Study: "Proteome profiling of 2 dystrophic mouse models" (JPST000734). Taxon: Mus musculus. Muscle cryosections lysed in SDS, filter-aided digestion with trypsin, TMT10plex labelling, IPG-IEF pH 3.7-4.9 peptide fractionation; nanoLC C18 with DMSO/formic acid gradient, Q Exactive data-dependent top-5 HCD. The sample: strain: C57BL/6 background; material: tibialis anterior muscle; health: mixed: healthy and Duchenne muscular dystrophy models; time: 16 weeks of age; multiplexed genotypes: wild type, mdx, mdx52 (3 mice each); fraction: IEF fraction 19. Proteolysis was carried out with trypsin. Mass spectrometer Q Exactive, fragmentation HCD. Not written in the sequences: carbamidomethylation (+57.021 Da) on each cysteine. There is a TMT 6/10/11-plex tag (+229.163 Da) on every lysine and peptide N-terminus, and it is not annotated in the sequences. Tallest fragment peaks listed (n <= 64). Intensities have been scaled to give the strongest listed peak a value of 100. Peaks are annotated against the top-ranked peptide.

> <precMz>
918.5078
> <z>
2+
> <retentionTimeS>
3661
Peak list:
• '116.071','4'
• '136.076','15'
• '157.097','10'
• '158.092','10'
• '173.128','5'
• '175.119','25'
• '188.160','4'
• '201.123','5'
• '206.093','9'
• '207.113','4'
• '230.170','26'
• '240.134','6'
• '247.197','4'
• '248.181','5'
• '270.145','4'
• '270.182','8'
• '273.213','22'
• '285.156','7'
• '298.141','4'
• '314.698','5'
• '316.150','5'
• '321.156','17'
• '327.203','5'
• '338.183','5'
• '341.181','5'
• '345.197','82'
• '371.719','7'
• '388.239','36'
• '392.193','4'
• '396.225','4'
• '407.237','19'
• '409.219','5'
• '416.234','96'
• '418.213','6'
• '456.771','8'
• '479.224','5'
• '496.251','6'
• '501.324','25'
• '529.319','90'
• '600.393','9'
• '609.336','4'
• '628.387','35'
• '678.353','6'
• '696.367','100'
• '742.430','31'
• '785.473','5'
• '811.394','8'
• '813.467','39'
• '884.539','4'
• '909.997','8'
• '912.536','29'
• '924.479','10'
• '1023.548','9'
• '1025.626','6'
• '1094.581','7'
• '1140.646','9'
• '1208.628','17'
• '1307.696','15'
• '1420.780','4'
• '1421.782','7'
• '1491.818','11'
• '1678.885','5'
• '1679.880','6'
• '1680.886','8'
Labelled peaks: 175.119 = y1 +R | 338.183 = y2 +Y | 409.219 = y3 +A | 496.251 = y4 +S | 609.336 = y5 +L | 696.367 = y6 +S | 811.394 = y7 +D | 924.479 = y8 +I | 1023.548 = y9 +V | 1094.581 = y10 +A | 1208.628 = y11 +N | 1307.696 = y12 +V | 1420.780 = y13 +L | 1491.818 = y14 +A | 345.197 = b1 +D | 416.234 = b2 +A | 529.319 = b3 +L | 628.387 = b4 +V | 742.430 = b5 +N | 813.467 = b6 +A | 912.536 = b7 +V | 1025.626 = b8 +I | 1140.646 = b9 +D | 158.092 = y1-NH3 | 321.156 = y2-NH3 | 392.193 = y3-NH3 | 479.224 = y4-NH3 | 678.353 = y6-H2O | 388.239 = a2 | 501.324 = a3 | 600.393 = a4 | 785.473 = a6 | 884.539 = a7 | 909.997 = parent-NH3²⁺ | 173.128 = internal SL-CO | 201.123 = internal SL | 285.156 = internal VNA | 298.141 = internal IDS-H2O | 316.150 = internal IDS | 327.203 = internal LVN | 136.076 = imm(Y) | 230.170 = cleaved tag | 1421.782 = y13 isotope
Top candidate: DALVNAVIDSLSAYR 0.99
PTMs: only the fixed ones
Molecular formula: C78[13C]4H135N20[15N]O26
Calculated mass: 1834.9992 Da
Intensity explained: 85%
Cleavages seen: 14 of 14
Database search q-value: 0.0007
Source protein: Protein transport protein Sec24A (Sec24a, Q3U2P1)
Location: 862-876
Protein's organism: Mus musculus
Measured neutral mass: 1835.001 Da
Order not fixed by the main ion series: none